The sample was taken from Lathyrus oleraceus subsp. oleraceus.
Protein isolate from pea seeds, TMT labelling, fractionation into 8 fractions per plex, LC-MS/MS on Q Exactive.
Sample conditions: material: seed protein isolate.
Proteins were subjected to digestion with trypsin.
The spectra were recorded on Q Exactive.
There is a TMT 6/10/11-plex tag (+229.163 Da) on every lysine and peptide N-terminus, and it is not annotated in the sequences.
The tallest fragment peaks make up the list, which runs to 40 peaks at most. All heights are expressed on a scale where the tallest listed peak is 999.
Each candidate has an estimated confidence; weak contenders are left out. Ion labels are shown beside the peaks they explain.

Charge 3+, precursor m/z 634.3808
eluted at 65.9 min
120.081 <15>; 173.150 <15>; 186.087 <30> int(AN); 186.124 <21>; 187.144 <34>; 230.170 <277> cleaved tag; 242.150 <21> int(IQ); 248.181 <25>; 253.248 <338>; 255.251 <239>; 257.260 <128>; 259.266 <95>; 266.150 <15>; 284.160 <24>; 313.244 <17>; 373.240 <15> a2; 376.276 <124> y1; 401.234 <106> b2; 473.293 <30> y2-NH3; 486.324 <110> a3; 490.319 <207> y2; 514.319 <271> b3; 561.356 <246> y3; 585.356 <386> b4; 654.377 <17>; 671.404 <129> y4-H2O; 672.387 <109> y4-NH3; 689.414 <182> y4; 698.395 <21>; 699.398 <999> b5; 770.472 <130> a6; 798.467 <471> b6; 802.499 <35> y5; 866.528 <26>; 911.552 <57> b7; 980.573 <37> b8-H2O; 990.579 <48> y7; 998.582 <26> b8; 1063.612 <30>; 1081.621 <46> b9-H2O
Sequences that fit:
1) GNIANVISTIQANK (0.99)
Elemental formula: C77[13C]8H147N21[15N]2O25 | Theoretical neutral mass: 1900.1148 Da | Bond coverage: 12 of 13 | From protein: Eukaryotic translation initiation factor 3 subunit M (KIW84_011694, A0A9D5BFP1) | Residues: 382-395 | Taxon: Pisum sativum | Precursor neutral mass: 1900.121 Da | Order not fixed by the main ion series: G1-N2